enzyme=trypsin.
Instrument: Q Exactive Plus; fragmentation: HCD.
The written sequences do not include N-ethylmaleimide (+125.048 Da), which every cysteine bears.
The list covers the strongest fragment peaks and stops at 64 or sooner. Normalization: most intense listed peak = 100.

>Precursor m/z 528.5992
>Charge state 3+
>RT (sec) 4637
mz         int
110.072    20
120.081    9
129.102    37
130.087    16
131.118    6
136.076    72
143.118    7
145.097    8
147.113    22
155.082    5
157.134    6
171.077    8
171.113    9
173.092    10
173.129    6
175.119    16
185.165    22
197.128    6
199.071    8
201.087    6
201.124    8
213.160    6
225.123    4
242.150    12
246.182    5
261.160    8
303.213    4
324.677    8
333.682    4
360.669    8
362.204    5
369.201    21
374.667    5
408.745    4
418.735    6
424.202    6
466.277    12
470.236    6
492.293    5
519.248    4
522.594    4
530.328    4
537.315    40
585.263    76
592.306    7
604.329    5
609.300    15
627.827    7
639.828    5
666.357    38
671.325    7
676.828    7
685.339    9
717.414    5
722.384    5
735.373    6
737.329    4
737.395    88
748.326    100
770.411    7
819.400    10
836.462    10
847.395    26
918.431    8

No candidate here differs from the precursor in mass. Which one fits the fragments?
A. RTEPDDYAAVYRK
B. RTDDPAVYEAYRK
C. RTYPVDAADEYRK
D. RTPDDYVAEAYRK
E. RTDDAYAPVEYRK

Final answer: D, RTPDDYVAEAYRK. Match counts for b and y ions: 3 for A, 8 for B, 3 for C, 17 for D and 3 for E.

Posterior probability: 99%
Assigned peaks: 147.113 y1 | 303.213 y2 | 466.277 y3 | 537.315 y4 | 666.357 y5 | 333.682 y5^2 | 737.395 y6 | 369.201 y6^2 | 836.462 y7 | 418.735 y7^2 | 470.236 b4 | 585.263 b5 | 748.326 b6 | 374.667 b6^2 | 847.395 b7 | 424.202 b7^2 | 918.431 b8 | 129.102 y1-18 | 130.087 y1-17 | 324.677 y5-18^2 | 819.400 a7 | 522.594 prec-18^3 | 143.118 VA-28 internal | 171.113 VA internal | 173.092 AE-28 internal | 201.087 AE internal | 136.076 immonium Y